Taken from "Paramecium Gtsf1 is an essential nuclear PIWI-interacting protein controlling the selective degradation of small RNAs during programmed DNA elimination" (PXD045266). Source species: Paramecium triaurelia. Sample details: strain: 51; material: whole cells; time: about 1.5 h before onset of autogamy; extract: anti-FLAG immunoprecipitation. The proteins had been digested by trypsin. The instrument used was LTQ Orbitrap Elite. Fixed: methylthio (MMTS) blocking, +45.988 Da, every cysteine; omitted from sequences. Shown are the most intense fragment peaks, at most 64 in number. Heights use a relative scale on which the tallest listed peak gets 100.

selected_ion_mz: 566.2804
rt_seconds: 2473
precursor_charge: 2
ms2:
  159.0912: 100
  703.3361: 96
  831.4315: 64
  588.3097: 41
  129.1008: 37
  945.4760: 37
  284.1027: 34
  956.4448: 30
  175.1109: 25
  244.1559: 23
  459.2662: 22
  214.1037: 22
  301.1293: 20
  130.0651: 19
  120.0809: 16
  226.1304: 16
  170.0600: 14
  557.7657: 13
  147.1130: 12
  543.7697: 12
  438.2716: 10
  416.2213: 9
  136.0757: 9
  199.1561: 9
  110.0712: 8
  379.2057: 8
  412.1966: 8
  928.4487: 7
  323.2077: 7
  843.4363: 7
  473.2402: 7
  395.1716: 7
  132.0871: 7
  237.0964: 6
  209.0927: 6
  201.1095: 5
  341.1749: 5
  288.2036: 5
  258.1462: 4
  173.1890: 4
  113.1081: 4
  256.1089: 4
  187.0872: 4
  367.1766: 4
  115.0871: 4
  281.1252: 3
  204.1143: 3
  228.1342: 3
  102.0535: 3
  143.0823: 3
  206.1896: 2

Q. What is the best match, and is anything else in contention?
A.
1) WNKDEGNIR (confident)

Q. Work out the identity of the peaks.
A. imm(W) = 159.09, y6 = 703.34, y7 = 831.43, y5 = 588.31, y8 = 945.48, b2-17 = 284.10, y4 = 459.27, b2 = 301.13, p-17(2+) = 557.77, y7(2+) = 416.22, b3-17 = 412.20, y8-17 = 928.45, y8(2+) = 473.24, y2 = 288.20, int. NI = 228.13, imm(E) = 102.05

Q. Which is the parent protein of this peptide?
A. Uncharacterized protein (POCTA_138.1.T0090058, A0A8S1SCR8, Paramecium octaurelia), residues 5452 to 5460 (shared; other genes: 3).

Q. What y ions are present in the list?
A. y2, y4, y5, y6, y7 and y8.

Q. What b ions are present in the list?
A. b2.